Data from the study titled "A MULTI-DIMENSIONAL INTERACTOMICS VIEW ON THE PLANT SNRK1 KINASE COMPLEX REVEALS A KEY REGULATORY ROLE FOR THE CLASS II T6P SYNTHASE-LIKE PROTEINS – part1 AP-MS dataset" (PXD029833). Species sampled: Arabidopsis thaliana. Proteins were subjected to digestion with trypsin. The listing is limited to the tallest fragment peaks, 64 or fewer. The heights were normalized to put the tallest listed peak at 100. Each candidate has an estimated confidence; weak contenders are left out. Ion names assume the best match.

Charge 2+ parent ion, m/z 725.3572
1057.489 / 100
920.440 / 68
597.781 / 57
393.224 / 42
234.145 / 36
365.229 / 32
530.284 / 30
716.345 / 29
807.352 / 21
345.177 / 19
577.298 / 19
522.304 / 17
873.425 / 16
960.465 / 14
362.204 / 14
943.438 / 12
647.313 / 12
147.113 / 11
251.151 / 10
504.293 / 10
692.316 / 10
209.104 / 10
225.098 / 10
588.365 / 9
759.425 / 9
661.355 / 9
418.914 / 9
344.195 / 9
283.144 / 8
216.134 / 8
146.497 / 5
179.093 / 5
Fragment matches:
y1 +K 147.113
y2 +S 234.145
y3 +Q 362.204
y5 +SQ 577.298
y6 +D 692.316
y7 +D 807.352
y8 +L 920.440
y9 +H 1057.489
y10^2+ +H 597.781
y11^2+ +V 647.313
b4 393.224
b5 +H 530.284
b8 +LDD 873.425
b9 +S 960.465
y2-18 216.134
y3-18 344.195
y3-17 345.177
a4 365.229
prec-18^2+ 716.345
internal HL 251.151
Assignment: VGVHHLDDSQQSK
P(correct): 99%
PTMs: none
Chemical formula: C60H96N20O22
Error: -0.7 ppm
Explained intensity: 83%
Cleavages seen: 11 of 12
Protein: Protein RAE1 (RAE1, Q38942)
Location: 221-233
Protein's organism: Arabidopsis thaliana
Measured neutral mass: 1448.700 Da